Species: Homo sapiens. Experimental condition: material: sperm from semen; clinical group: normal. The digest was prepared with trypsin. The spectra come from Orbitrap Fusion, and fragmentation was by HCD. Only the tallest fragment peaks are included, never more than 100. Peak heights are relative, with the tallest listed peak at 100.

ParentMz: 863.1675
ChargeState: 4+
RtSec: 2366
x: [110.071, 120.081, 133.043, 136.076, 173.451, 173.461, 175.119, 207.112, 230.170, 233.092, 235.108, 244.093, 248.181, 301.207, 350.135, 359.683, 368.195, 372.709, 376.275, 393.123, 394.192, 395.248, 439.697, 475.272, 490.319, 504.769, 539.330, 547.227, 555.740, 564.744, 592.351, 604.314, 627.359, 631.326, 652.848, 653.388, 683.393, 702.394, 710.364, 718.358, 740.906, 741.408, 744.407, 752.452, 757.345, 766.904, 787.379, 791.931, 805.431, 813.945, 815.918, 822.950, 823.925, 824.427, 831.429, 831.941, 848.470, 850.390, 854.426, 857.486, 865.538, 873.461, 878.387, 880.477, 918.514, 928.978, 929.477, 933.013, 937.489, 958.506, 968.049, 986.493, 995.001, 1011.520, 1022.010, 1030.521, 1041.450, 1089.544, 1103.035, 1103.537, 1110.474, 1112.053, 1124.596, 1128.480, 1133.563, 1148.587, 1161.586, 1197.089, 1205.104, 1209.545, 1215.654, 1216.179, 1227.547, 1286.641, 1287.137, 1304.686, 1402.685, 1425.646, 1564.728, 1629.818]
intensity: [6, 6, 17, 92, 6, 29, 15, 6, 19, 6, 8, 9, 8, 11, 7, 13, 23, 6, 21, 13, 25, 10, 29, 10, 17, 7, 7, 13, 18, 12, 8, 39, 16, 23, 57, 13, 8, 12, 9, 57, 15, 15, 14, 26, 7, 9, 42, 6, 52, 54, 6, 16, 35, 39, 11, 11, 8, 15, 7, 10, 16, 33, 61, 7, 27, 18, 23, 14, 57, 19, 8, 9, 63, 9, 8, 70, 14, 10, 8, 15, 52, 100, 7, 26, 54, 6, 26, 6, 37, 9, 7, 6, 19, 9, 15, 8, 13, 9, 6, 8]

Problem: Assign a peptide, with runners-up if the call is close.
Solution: (tmt)-ASSENC(cam)YSVYADQVNIDYLMNRPQNLR
Est. probability: 99%

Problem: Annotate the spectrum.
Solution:
133.043  imm(C(cam))
136.076  imm(Y)
175.119  y1
207.112  internal-YA-CO
230.170  intact tag
235.108  internal-YA
244.093  internal-EN
301.207  b1
350.135  internal-YAD
475.272  b3
604.314  b4
627.359  y5
652.848  y10++
710.364  y11++
718.358  b5
766.904  y12++
823.925  y13++
824.427  y13++ isotope
850.390  a6
873.461  y14++
878.387  b6
880.477  y7-NH3
928.978  y15-NH3++
929.477  y15-NH3++ isotope
937.489  y15++
986.493  y16-NH3++
995.001  y16++
1011.520  y8-NH3
1022.010  y17-NH3++
1030.521  y17++
1041.450  b7
1103.537  y18-NH3++
1110.474  b8-H2O
1112.053  y18++
1124.596  y9-NH3
1128.480  b8
1161.586  y19++
1205.104  y20++
1209.545  b9-H2O
1227.547  b9
1286.641  y21++
1287.137  y21++ isotope
1304.686  y10
1402.685  y11-NH3
1629.818  y13-NH3

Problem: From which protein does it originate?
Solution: A-kinase anchor protein 4 (AKAP4, Q5JQC9), residues 150 to 176.

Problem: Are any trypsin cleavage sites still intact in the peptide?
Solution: None present.